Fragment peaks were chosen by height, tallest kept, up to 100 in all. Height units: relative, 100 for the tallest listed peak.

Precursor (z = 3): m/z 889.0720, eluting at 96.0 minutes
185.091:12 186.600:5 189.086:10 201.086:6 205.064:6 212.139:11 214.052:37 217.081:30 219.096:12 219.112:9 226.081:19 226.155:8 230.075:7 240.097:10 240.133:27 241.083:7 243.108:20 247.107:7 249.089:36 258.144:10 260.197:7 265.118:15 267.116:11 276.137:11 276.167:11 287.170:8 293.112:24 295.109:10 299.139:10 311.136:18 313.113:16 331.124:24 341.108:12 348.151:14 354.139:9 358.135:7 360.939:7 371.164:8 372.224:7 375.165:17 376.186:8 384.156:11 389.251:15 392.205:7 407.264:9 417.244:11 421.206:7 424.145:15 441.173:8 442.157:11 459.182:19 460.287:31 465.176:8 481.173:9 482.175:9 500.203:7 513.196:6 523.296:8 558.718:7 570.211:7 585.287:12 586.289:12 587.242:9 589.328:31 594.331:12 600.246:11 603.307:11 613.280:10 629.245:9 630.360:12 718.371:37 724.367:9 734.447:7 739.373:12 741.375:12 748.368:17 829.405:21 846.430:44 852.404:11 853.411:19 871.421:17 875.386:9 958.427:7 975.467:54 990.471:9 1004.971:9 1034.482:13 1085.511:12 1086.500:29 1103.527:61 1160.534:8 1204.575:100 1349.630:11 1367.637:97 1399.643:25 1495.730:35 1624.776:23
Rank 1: TDNQQAGYYEKYTQEQEEALTR (confidence 99%)
Modifications: none
Elemental formula: C113H169N31O44
Share of listed intensity explained: 59%
Cleavages seen: 16 of 21
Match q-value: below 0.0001
Precursor neutral mass: 2664.194 Da
Order taken from the database: T1-D2, A6-Y9, T21-R22
Peaks accounted for:
  189.09 a2
  201.09 internal EA
  217.08 b2
  230.08 internal DN
  240.13 internal EK-H2O
  243.11 internal NQ
  247.11 internal YT-H2O
  258.14 internal EK
  265.12 internal YT
  276.17 y2
  293.11 internal YE
  313.11 b3-H2O
  331.12 b3
  358.14 internal DNQ
  371.16 internal NQQ
  372.22 y3-NH3
  384.16 internal GYY
  389.25 y3
  421.21 internal YEK
  441.17 b4-H2O
  442.16 b4-NH3
  459.18 b4
  460.29 y4
  513.20 internal GYYE
  570.21 b5-NH3
  587.24 b5
  589.33 y5
  718.37 y6
  739.37 y12-H2O++
  748.37 y12++
  829.41 y7-NH3
  846.43 y7
  975.47 y8
  1085.51 y9-H2O
  1086.50 y9-NH3
  1103.53 y9
  1204.58 y10
  1349.63 y11-H2O
  1367.64 y11
  1495.73 y12
  1624.78 y13

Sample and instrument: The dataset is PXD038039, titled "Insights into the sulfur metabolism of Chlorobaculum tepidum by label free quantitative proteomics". Sample species: Chlorobaculum tepidum TLS. Protease for the digest: trypsin. The data were collected using HCD fragmentation.